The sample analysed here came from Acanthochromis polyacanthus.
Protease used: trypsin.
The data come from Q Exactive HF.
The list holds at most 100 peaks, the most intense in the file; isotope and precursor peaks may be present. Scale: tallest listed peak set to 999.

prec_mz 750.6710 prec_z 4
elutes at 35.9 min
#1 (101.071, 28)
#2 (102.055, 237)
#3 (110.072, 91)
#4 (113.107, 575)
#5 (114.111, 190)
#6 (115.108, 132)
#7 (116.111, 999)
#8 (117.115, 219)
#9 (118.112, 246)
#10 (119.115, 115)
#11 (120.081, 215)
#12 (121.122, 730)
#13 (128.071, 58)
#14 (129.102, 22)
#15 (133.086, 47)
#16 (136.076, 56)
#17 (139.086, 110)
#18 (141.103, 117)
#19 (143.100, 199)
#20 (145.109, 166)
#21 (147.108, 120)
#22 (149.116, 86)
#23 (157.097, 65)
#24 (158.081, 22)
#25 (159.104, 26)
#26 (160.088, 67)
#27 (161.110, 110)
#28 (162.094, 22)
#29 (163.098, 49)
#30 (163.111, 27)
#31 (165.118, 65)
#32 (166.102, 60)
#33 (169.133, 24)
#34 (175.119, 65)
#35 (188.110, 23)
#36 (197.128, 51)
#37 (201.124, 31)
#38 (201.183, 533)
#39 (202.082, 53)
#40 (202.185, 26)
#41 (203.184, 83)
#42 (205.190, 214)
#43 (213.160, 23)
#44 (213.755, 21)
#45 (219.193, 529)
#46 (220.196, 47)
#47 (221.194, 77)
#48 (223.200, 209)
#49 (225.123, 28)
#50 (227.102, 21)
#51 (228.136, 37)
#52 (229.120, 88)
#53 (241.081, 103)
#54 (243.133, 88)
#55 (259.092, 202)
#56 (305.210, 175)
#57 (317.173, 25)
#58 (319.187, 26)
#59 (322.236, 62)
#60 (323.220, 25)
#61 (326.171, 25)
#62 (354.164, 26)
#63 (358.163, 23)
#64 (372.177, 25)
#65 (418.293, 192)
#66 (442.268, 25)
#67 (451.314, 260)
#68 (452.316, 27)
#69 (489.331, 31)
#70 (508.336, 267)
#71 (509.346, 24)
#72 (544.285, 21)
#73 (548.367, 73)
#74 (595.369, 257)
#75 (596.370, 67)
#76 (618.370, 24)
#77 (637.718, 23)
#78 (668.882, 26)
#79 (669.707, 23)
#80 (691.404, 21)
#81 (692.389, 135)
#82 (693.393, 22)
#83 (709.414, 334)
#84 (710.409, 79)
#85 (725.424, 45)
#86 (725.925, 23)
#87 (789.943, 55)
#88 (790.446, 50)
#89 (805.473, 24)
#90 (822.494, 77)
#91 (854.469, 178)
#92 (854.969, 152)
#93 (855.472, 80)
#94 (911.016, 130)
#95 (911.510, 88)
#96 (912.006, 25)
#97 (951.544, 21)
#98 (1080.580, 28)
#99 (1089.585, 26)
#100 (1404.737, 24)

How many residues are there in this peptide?
Residues: 20.

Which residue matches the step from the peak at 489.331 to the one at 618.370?
A residue mass of 129.043, that of glutamate (E), matches the observed gap of 129.039.

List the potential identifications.
[iTRAQ8plex]-LAEK[iTRAQ8plex]GDGGLEELVEELNSGK[iTRAQ8plex]
Match confidence: almost certain
Next best: nothing close

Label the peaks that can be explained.
y1 +K[iTRAQ8plex] 451.314; y2 +G 508.336; y3 +S 595.369; y4 +N 709.414; y5 +L 822.494; y6 +E 951.544; y7 +E 1080.580; b1 +[iTRAQ8plex]-L 418.293; b2 +A 489.331; b3 +E 618.370; b8^2 668.882; b9^2 +L 725.424; b10^2 +E 789.943; b11^2 +E 854.469; b12^2 +L 911.016; b15^2 +VEE 1089.585; y4-18 691.404; y4-17 692.389; y5-17 805.473; y10-17 1404.737; int LEE-18 354.164; int LEE 372.177; Imm-E 102.055; whole tag 305.210; tag reporter 113.107; tag reporter 114.111; tag reporter 115.108; tag reporter 116.111; tag reporter 117.115; tag reporter 118.112; tag reporter 119.115; tag reporter 121.122; y1 13C 452.316; y3 13C 596.370; y4-17 13C 693.393; b9^2 13C 725.925; b10^2 13C 790.446; b11^2 13C 854.969; b11^2 13C2 855.472; b12^2 13C 911.510; b12^2 13C2 912.006

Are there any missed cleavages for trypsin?
Missed after K4; count 1.